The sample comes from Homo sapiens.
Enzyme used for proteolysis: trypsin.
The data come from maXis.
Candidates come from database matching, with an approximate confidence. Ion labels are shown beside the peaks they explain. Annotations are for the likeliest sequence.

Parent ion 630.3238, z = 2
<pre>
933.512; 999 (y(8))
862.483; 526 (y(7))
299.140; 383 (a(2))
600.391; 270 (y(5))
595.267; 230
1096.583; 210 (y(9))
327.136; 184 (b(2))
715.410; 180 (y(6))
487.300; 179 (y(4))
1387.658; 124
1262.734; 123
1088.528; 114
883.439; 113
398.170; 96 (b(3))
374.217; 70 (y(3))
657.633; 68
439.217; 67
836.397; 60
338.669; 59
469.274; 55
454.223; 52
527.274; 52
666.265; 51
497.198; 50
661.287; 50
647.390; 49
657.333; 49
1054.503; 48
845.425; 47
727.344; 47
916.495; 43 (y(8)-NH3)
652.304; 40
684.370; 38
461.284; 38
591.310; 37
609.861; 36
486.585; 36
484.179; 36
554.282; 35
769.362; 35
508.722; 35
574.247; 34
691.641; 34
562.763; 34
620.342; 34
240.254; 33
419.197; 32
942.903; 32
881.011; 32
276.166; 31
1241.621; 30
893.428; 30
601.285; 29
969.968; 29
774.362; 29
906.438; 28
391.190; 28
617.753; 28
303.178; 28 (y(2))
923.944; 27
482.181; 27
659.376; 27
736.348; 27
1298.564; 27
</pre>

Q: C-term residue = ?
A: That is arginine (R).

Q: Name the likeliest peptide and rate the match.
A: YYAFDLIAQR - 99%

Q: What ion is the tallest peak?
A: m/z 933.512 is due to y(8), that is, the last 8 residues (AFDLIAQR), charge 1+.

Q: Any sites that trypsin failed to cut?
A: Zero missed sites.